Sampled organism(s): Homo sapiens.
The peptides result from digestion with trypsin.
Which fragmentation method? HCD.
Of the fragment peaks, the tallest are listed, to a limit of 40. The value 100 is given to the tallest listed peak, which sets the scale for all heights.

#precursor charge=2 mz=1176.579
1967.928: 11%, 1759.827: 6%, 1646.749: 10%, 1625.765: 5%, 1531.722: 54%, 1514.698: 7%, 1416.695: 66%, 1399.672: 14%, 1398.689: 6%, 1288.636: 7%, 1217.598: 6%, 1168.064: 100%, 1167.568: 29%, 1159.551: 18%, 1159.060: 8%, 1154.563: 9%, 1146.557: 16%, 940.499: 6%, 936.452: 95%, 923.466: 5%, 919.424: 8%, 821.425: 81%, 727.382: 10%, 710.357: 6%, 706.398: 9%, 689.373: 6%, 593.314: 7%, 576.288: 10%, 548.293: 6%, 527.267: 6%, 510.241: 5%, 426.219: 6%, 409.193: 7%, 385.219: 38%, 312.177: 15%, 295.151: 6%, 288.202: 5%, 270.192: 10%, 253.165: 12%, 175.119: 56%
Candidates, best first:
#1 IRDAHLDDQANYNVSLTNHR: 99%
PTMs: none
Calculated monoisotopic mass: 2351.1367 Da
Protein match: Titin (TTN, Q8WZ42)
Location: 13625-13644
Neutral mass: 2351.143 Da
Residues the ladder does not order: I1-R2, A4-H5, N11-Y12, N13-V14, S15-L16
Assignments:
1967.928: 11% (y17), 1759.827: 6% (y15), 1646.749: 10% (y14), 1625.765: 5% (b14), 1531.722: 54% (y13), 1514.698: 7% (y13-NH3), 1416.695: 66% (y12), 1399.672: 14% (y12-NH3), 1398.689: 6% (y12-H2O), 1288.636: 7% (y11), 1217.598: 6% (y10), 1168.064: 100% (p-NH3++), 1167.568: 29% (p-H2O++), 1159.551: 18% (n/a), 1159.060: 8% (n/a), 1154.563: 9% (n/a), 1146.557: 16% (n/a), 940.499: 6% (y8), 936.452: 95% (b8), 923.466: 5% (y8-NH3), 919.424: 8% (b8-NH3), 821.425: 81% (b7), 727.382: 10% (y6), 710.357: 6% (y6-NH3), 706.398: 9% (b6), 689.373: 6% (b6-NH3), 593.314: 7% (b5), 576.288: 10% (b5-NH3), 548.293: 6% (n/a), 527.267: 6% (y4), 510.241: 5% (y4-NH3), 426.219: 6% (y3), 409.193: 7% (y3-NH3), 385.219: 38% (b3), 312.177: 15% (y2), 295.151: 6% (y2-NH3), 288.202: 5% (n/a), 270.192: 10% (b2), 253.165: 12% (b2-NH3), 175.119: 56% (y1)